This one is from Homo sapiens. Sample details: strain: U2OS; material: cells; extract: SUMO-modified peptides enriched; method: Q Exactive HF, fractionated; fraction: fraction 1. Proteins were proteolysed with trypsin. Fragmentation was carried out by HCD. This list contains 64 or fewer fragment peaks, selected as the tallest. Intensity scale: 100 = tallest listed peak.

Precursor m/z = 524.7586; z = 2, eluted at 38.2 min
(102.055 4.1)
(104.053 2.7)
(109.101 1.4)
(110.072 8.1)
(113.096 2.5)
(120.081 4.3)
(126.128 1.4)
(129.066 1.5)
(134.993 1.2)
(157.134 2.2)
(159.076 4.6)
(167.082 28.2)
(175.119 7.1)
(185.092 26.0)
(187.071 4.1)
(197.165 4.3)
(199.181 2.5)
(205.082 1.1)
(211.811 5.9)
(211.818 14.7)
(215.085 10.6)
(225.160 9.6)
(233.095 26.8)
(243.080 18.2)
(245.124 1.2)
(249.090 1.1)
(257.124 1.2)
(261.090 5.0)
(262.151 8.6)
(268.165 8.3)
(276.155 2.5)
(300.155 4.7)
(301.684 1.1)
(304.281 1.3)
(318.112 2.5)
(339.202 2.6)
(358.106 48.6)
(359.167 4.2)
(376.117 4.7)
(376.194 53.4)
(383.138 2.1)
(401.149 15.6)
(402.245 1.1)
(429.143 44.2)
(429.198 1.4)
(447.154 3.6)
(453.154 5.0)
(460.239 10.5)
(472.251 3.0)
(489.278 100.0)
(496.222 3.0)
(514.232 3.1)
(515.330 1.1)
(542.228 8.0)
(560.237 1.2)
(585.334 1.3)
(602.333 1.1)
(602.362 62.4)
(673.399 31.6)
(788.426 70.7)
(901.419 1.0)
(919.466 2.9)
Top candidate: EMDALINSR
Estimated probability: 0.99
Modified residues: none; Elemental formula: C42H73N13O16S; Theoretical neutral mass: 1047.5019 Da; Intensity explained: 75%; Cleavages seen: 8 of 8; Measured neutral mass: 1047.503 Da; Order taken from the database: none
Marked peaks:
(102.055 4.1) "a1"
(104.053 2.7) "immonium M"
(109.101 1.4) "unknown"
(110.072 8.1) "unknown"
(113.096 2.5) "unknown"
(120.081 4.3) "unknown"
(126.128 1.4) "unknown"
(129.066 1.5) "unknown"
(134.993 1.2) "unknown"
(157.134 2.2) "unknown"
(159.076 4.6) "internal DA-28"
(167.082 28.2) "unknown"
(175.119 7.1) "y1"
(185.092 26.0) "unknown"
(187.071 4.1) "internal DA"
(197.165 4.3) "unknown"
(199.181 2.5) "unknown"
(205.082 1.1) "unknown"
(211.811 5.9) "unknown"
(211.818 14.7) "unknown"
(215.085 10.6) "unknown"
(225.160 9.6) "unknown"
(233.095 26.8) "a2"
(243.080 18.2) "b2-18"
(245.124 1.2) "y2-17"
(249.090 1.1) "unknown"
(257.124 1.2) "unknown"
(261.090 5.0) "b2"
(262.151 8.6) "y2"
(268.165 8.3) "unknown"
(276.155 2.5) "unknown"
(300.155 4.7) "internal DAL"
(301.684 1.1) "y5^2"
(304.281 1.3) "unknown"
(318.112 2.5) "internal MDA"
(339.202 2.6) "unknown"
(358.106 48.6) "b3-18"
(359.167 4.2) "y3-17"
(376.117 4.7) "b3"
(376.194 53.4) "y3"
(383.138 2.1) "unknown"
(401.149 15.6) "unknown"
(402.245 1.1) "unknown"
(429.143 44.2) "b4-18"
(429.198 1.4) "unknown"
(447.154 3.6) "b4"
(453.154 5.0) "unknown"
(460.239 10.5) "y8^2"
(472.251 3.0) "y4-17"
(489.278 100.0) "y4"
(496.222 3.0) "unknown"
(514.232 3.1) "unknown"
(515.330 1.1) "unknown"
(542.228 8.0) "b5-18"
(560.237 1.2) "b5"
(585.334 1.3) "y5-17"
(602.333 1.1) "unknown"
(602.362 62.4) "y5"
(673.399 31.6) "y6"
(788.426 70.7) "y7"
(901.419 1.0) "unknown"
(919.466 2.9) "y8"